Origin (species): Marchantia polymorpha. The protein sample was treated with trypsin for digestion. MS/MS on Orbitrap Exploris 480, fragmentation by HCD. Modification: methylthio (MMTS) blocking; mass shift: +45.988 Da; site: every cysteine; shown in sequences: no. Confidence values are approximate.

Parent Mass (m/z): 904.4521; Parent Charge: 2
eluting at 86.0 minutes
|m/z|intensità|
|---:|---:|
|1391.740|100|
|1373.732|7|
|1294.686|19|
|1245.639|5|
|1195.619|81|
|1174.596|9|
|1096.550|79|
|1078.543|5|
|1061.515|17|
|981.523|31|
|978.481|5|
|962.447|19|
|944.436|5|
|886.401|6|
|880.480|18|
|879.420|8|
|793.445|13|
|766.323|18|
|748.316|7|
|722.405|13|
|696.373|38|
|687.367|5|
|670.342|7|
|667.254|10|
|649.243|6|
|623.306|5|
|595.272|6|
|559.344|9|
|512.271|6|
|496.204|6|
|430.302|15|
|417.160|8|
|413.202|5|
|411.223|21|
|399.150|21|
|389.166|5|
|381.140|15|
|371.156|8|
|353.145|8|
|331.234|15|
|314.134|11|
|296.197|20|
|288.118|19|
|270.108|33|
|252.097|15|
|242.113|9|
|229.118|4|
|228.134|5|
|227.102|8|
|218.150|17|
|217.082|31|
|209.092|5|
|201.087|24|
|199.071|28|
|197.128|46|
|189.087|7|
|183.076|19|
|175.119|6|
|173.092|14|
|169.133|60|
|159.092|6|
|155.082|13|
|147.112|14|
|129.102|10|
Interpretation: EASEPVVDTSAYEVLAK (prob. 0.99)
Elemental formula: C79H126N18O30 | Error: +0.5 ppm | Order not shown by the fragments: E1-A2
Fragment annotation:
  147.112 y1 +K
  218.150 y2 +A
  331.234 y3 +L
  430.302 y4 +V
  559.344 y5 +E
  722.405 y6 +Y
  793.445 y7 +A
  880.480 y8 +S
  981.523 y9 +T
  1096.550 y10 +D
  1195.619 y11 +V
  1294.686 y12 +V
  1391.740 y13 +P
  696.373 y13^2+
  201.087 b2 +EA
  288.118 b3 +S
  417.160 b4 +E
  129.102 y1-18
  1078.543 y10-18
  1373.732 y13-18
  687.367 y13-18^2+
  183.076 b2-18
  270.108 b3-18
  399.150 b4-18
  496.204 b5-18
  595.272 b6-18
  173.092 a2
  389.166 a4
  169.133 int PV-28
  189.087 int TS
  197.128 int PV
  199.071 int SE-18
  209.092 int EP-18
  217.082 int SE
  227.102 int EP
  229.118 int EV
  296.197 int PVV
  314.134 int SEP
  411.223 int PVVD
  413.202 int SEPV
  512.271 int PVVDT